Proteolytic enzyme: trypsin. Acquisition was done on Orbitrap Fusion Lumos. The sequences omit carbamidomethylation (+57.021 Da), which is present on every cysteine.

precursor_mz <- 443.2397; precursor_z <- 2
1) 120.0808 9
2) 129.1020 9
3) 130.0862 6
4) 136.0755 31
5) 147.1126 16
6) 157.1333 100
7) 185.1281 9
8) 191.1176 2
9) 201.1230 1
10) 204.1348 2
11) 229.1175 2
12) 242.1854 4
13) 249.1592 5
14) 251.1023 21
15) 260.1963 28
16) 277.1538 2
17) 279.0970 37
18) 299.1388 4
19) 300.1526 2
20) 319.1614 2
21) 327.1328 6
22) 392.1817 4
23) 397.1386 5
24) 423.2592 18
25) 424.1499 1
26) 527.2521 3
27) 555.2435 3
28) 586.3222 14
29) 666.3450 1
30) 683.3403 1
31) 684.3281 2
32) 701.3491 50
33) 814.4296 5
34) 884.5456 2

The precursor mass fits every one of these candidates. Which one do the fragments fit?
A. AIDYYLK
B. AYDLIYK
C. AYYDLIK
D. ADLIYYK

Choose A, AIDYYLK. Counting the matched b and y ions gives 8 for A, 3 for B, 3 for C and 4 for D.

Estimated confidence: 99%
Peak assignments: y1-H2O (129.1020), y1-NH3 (130.0862), Imm-Y (136.0755), y1 (147.1126), a2 (157.1333), b2 (185.1281), int ID-CO (201.1230), int ID (229.1175), y2-H2O (242.1854), int YL-CO (249.1592), int DY-CO (251.1023), y2 (260.1963), int YL (277.1538), int DY (279.0970), int YY-CO (299.1388), b3 (300.1526), int YY (327.1328), int IDY (392.1817), y3 (423.2592), int IDYY (555.2435), y4 (586.3222), y5-H2O (683.3403), y5-NH3 (684.3281), y5 (701.3491), y6 (814.4296)